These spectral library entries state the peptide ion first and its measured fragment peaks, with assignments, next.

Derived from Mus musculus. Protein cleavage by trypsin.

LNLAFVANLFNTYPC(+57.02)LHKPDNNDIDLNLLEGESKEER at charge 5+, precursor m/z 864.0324
120.081; 39 imm F / 136.076; 19 imm Y / 175.119; 8 y1 / 183.113; 13 / 186.087; 14 AN internal / 200.139; 22 a2
211.108; 14 b2-NH3 / 219.113; 12 AF internal / 219.149; 13 FV-CO internal / 228.134; 100 b2 / 247.143; 10 FV internal / 285.156; 8 VAN internal
299.171; 20 NLA internal / 304.161; 12 y2 / 318.181; 10 AFV internal / 332.196; 8 LAF internal / 341.218; 32 b3 / 367.234; 12
395.228; 7 b4-NH3 / 412.255; 9 b4 / 446.239; 8 NLAF internal / 545.309; 9 / 636.329; 9 PC(+57.02)LHK internal / 648.330; 9 y5
708.869; 6 y12²⁺ / 834.395; 24 y7 / 880.423; 8 / 945.792; 25 y24³⁺ / 963.436; 27 y8 / 1000.150; 7 y25³⁺
1066.190; 6 / 1066.501; 9 / 1071.849; 14 y27³⁺ / 1076.522; 20 y9 / 1100.524; 20 y19²⁺ / 1115.199; 7
1120.874; 18 y28³⁺ / 1189.611; 7 y10 / 1303.644; 7 y11 / 1418.200; 11
Reliability: 0.99

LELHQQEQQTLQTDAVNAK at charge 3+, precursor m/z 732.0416
101.071; 3 imm Q / 110.072; 2 imm H / 129.103; 2 y1-H2O / 147.113; 2 y1 / 158.092; 2 / 175.119; 10
211.143; 2 / 215.140; 2 a2 / 243.133; 2 b2 / 271.176; 3 / 284.124; 2 / 288.203; 100
332.194; 4 y3 / 427.128; 2 / 445.138; 4 / 484.238; 2 / 502.271; 2 / 503.750; 2 b8²⁺
530.226; 2 / 609.294; 2 b10-H2O²⁺ / 617.321; 2 y6 / 618.307; 2 b10²⁺ / 630.315; 2 / 634.321; 2
638.807; 2 / 639.315; 4 / 714.312; 4 / 718.373; 6 y7 / 793.373; 2 / 829.408; 4 y8-NH3
845.421; 4 / 846.429; 6 y8 / 878.433; 3 b7 / 908.405; 2 / 959.507; 3 y9 / 960.452; 2
979.452; 2 / 1006.490; 3 b8 / 1060.558; 3 y10 / 1066.475; 5
Reliability: 0.99

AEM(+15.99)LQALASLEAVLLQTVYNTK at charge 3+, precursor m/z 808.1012
102.055; 17 imm E / 120.081; 37 / 129.102; 24 y1-H2O / 136.076; 24 imm Y / 147.113; 23 y1 / 159.113; 20
199.180; 18 / 201.087; 21 b2 / 201.122; 18 SL internal / 242.150; 18 LQ internal / 243.133; 17 LE internal / 248.160; 38 y2
330.165; 16 SLE internal / 348.122; 48 b3 / 362.203; 61 y3 / 401.202; 26 ASLE internal / 461.205; 20 b4 / 513.767; 39
514.279; 19 / 525.266; 100 y4 / 587.294; 46 / 589.263; 32 b5 / 622.812; 24 / 624.335; 41 y5
660.301; 49 b6 / 725.381; 83 y6 / 773.384; 48 b7 / 835.427; 17 y7-H2O / 836.416; 42 y7-NH3 / 844.423; 40 b8
853.441; 77 y7 / 913.444; 27 b9-H2O / 931.455; 32 b9 / 949.504; 16 y8-NH3 / 966.523; 99 y8 / 1079.607; 67 y9
1173.584; 18 b11 / 1178.676; 23 y10 / 1244.616; 22 b12 / 1249.722; 16 y11
Reliability: 0.99

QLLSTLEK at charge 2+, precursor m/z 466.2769
101.071; 15 a1 / 102.055; 17 imm E / 110.072; 73 / 120.081; 29 / 129.102; 68 y1-H2O / 130.086; 37 y1-NH3
136.076; 34 / 143.118; 16 / 147.113; 56 y1 / 173.056; 17 / 173.128; 15 LS-CO internal / 175.119; 49
187.144; 30 TL-CO internal / 196.145; 38 / 197.128; 66 TL-H2O internal / 201.123; 14 LS internal / 214.155; 38 a2 / 215.139; 14 TL internal
224.139; 26 b2-H2O / 242.150; 12 b2 / 244.092; 22 / 258.144; 32 y2-H2O / 276.155; 30 y2 / 284.160; 20
389.239; 17 y3 / 442.276; 15 / 457.271; 78 p-H2O²⁺ / 476.265; 17 / 490.288; 29 y4 / 506.276; 13
507.292; 15 / 539.330; 48 / 577.319; 100 y5 / 589.349; 27 / 600.310; 13 / 603.328; 20
620.376; 12 / 680.337; 21 / 690.402; 71 y6 / 767.435; 13 b7-H2O
Reliability: 0.99